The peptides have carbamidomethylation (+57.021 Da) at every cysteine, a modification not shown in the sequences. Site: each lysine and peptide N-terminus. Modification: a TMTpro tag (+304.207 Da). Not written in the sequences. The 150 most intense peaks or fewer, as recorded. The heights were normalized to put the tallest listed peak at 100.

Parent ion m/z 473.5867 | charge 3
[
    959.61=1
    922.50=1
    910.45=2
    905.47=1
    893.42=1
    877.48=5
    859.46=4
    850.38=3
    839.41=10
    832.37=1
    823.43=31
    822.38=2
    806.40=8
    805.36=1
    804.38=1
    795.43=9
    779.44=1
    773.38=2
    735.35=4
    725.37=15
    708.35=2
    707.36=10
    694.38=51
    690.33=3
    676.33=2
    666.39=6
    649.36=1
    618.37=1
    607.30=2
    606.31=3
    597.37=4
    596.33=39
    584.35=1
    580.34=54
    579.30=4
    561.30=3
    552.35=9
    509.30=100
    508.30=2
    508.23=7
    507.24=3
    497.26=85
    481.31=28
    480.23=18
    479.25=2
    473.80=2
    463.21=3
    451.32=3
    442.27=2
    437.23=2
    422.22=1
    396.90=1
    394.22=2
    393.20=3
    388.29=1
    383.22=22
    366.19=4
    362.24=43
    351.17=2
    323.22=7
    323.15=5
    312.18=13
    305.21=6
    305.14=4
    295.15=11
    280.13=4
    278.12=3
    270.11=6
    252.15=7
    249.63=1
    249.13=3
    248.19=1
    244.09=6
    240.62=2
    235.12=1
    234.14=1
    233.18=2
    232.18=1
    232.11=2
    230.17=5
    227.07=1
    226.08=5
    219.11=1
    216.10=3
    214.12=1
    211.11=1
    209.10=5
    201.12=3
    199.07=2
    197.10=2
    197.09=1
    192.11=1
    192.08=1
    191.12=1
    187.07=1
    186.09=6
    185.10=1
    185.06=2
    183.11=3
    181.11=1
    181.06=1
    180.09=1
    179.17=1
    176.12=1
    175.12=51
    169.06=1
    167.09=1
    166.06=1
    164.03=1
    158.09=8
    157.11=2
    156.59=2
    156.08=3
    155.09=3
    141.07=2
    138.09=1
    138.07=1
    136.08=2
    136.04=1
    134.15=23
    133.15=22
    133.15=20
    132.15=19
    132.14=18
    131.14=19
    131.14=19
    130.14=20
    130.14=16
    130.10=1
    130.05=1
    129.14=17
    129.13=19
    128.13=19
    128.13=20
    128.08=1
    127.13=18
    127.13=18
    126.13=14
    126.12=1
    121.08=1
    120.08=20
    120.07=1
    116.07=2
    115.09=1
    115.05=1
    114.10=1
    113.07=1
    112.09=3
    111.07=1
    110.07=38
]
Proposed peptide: GFANEVNAHR
Confidence: 99%
Competing matches: nothing close
Mods: only the fixed ones | Elemental formula: C55[13C]7H96N18[15N]2O18 | Share of listed intensity explained: 87% | Bonds covered: 9 of 9 | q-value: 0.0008 | Stretches of unproven order: none
Peak labels:
| m/z | ion |
|---|---|
| 175.12 | y1 |
| 312.18 | y2 |
| 156.59 | y2^2 |
| 383.22 | y3 |
| 192.11 | y3^2 |
| 497.26 | y4 |
| 249.13 | y4^2 |
| 596.33 | y5 |
| 725.37 | y6 |
| 839.41 | y7 |
| 910.45 | y8 |
| 362.24 | b1 |
| 509.30 | b2 |
| 580.34 | b3 |
| 694.38 | b4 |
| 823.43 | b5 |
| 922.50 | b6 |
| 157.11 | y1-H2O |
| 158.09 | y1-NH3 |
| 295.15 | y2-NH3 |
| 366.19 | y3-NH3 |
| 479.25 | y4-H2O |
| 480.23 | y4-NH3 |
| 240.62 | y4-NH3^2 |
| 579.30 | y5-NH3 |
| 707.36 | y6-H2O |
| 708.35 | y6-NH3 |
| 822.38 | y7-NH3 |
| 893.42 | y8-NH3 |
| 806.40 | b5-NH3 |
| 905.47 | b6-NH3 |
| 481.31 | a2 |
| 552.35 | a3 |
| 666.39 | a4 |
| 795.43 | a5 |
| 181.11 | int. AH-CO |
| 186.09 | int. AN |
| 191.12 | int. FA-CO |
| 209.10 | int. AH |
| 214.12 | int. VN |
| 216.10 | int. NE-CO |
| 219.11 | int. FA |
| 226.08 | int. NE-H2O |
| 244.09 | int. NE |
| 323.15 | int. NAH |
| 422.22 | int. VNAH |
| 110.07 | immonium H |
| 112.09 | immonium R-NH3 |
| 120.08 | immonium F |
| 305.21 | whole tag |
| 126.12 | reporter ion |
| 126.13 | reporter ion |
| 127.13 | reporter ion |
| 127.13 | reporter ion |
| 128.13 | reporter ion |
| 128.13 | reporter ion |
| 129.13 | reporter ion |
| 129.14 | reporter ion |
| 130.14 | reporter ion |
| 130.14 | reporter ion |
| 131.14 | reporter ion |
| 131.14 | reporter ion |
| 132.14 | reporter ion |
| 132.15 | reporter ion |
| 133.15 | reporter ion |
| 133.15 | reporter ion |
| 134.15 | reporter ion |
| 111.07 | immonium H isotope |
| 121.08 | immonium F isotope |
| 176.12 | y1 isotope |
| 249.63 | y4^2 isotope |

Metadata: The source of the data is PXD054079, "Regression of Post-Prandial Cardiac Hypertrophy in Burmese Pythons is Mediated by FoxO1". The sample comes from Python bivittatus. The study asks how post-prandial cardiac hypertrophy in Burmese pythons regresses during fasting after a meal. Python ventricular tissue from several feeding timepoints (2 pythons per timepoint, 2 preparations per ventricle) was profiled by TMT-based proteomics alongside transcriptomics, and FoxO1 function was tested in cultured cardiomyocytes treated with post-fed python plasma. Sample conditions: material: heart ventricle tissue; mixed: pooled feeding timepoints (TMT multiplex). The protease here was trypsin. The mass spectrometer was Q Exactive HF-X. Fragment peaks have been charge-reduced to 1+ wherever their charge could be determined.